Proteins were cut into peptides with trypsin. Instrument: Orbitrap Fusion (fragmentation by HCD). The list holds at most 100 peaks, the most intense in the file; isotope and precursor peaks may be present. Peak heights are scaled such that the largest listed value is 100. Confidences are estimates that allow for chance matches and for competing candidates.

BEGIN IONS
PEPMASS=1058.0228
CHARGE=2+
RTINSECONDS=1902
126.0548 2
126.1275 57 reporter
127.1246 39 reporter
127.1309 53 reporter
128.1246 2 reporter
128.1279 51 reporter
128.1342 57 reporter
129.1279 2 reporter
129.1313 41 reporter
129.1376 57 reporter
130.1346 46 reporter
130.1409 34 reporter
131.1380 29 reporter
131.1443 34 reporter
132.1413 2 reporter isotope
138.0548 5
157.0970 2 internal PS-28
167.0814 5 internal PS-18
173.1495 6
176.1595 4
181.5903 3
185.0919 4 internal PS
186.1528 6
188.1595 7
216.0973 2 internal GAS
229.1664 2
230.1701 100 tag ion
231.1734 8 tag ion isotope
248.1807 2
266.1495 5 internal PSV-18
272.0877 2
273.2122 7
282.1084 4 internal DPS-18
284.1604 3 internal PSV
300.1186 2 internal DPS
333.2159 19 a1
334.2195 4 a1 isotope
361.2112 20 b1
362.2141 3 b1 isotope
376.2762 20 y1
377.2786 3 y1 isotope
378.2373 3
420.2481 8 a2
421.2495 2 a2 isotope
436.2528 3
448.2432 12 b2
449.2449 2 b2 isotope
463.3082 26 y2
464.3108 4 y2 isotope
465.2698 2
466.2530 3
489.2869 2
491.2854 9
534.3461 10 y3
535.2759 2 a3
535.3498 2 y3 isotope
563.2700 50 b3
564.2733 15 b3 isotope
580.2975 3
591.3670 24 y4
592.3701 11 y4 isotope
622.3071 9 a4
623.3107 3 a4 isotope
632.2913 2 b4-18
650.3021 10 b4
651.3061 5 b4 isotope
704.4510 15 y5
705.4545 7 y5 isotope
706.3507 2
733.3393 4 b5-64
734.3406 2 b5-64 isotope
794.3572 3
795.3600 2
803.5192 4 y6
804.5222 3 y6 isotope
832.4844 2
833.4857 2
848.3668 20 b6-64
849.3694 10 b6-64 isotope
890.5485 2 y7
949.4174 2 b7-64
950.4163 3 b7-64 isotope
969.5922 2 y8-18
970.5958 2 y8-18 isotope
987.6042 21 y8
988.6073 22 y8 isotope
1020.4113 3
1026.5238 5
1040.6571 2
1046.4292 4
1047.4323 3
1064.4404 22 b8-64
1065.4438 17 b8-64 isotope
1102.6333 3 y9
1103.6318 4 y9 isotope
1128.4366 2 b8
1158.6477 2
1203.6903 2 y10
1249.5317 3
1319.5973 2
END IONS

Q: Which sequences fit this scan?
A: (+229.16)-MSDSM(+15.99)DTDPSVLGASK(+229.16)
Est. probability: 99%

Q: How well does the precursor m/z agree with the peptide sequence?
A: The calculated m/z comes out at 1058.0211, for an error of +1.6 ppm.

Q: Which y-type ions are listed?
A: y1, y2, y3, y4, y5, y6, y7, y8, y9 and y10.